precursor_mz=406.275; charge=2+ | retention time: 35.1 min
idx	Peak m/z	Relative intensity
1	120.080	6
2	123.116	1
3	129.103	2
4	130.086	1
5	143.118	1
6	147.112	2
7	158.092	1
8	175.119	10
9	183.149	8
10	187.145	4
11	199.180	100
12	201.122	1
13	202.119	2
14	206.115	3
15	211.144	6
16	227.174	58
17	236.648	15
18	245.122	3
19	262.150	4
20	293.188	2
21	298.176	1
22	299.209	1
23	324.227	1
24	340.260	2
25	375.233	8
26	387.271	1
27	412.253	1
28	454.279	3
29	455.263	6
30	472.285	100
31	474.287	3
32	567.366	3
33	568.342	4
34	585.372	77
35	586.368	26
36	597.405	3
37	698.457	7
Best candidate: LILPISR (confidence 85%) / ILLPISR (confidence 15%)
I/L variants: identical fragment masses.
Mods: none | Theoretical neutral mass: 810.5327 Da | Explained intensity: 88% | Backbone bonds with an ion: 6 of 6 | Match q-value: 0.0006
Fragment annotation (top candidate):
199.180  a2
472.285  y4
585.372  y5
227.174  b2
236.648  y4++
175.119  y1
183.149  int(LP-CO)
375.233  y3
698.457  y6
211.144  int(LP)
455.263  y4-NH3
262.150  y2
568.342  y5-NH3
567.366  y5-H2O
245.122  y2-NH3
454.279  y4-H2O
293.188  y5++
340.260  b3
298.176  int(PIS)
324.227  int(ILP)
201.122  int(IS)
158.092  y1-NH3

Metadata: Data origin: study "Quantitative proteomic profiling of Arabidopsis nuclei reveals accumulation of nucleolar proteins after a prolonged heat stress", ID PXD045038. The sample comes from Arabidopsis thaliana. The study asks how heat stress changes the nuclear proteome of Arabidopsis seedlings. Nuclei were isolated from 15-day-old Col-0 seedlings at 22 °C, after 37 °C for 4 h or 24 h, and after 24 h recovery at 22 °C, with three biological replicates each, and analysed by label-free quantification. The sample: strain: Col-0; material: seedling nuclei; time: 15-day-old seedlings; medium: MS medium with 1% sucrose; extract: nuclear protein extract. Protease for the digest: trypsin. The peptides were measured on Q Exactive Plus.